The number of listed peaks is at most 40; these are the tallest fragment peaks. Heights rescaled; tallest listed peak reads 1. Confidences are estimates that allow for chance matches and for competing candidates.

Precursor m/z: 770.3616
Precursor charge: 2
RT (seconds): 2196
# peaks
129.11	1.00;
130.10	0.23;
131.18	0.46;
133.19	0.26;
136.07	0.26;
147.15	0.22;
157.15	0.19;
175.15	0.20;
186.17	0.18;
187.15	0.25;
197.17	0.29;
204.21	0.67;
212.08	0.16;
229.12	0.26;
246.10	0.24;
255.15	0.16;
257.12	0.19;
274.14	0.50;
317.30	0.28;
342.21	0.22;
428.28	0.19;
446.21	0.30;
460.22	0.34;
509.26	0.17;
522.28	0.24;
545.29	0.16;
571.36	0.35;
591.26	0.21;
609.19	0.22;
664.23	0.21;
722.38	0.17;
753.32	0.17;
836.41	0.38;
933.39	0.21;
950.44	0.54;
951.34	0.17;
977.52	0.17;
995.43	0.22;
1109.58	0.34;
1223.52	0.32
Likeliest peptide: LC[Carbamidomethyl]PTHADSLNNLAN, probability 0.99
Formula: C63H102N20O23S
Calculated monoisotopic mass: 1538.7147 Da
Mass error: -4.0 ppm
Intensity explained: 36%
Species: Homo sapiens
Observed mass: 1538.709 Da
Order taken from the database: L1-C2, P3-H5, A6-L9
Labelled peaks:
y_1 133.19
y_2-H2O 186.17
y_2-NH3 187.15
y_2 204.21
a_2 246.10
b_2 274.14
y_3 317.30
y_5 545.29
b_5-H2O 591.26
b_5 609.19
b_9-H2O 977.52
b_9 995.43
b_10 1109.58
b_11 1223.52

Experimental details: Origin (species): Homo sapiens. The sample: run type: fraction series; strain: HCCLM3; material: cultured cells; health: hepatocellular carcinoma; medium: DMEM with 10% fetal bovine serum; extract: whole-cell lysate tryptic peptides, high-pH reversed-phase fractionated; fraction: 3. Cleavage enzyme: trypsin. Instrument: Q Exactive HF (fragmentation by HCD). Expect fragment mass errors of up to 0.5 m/z.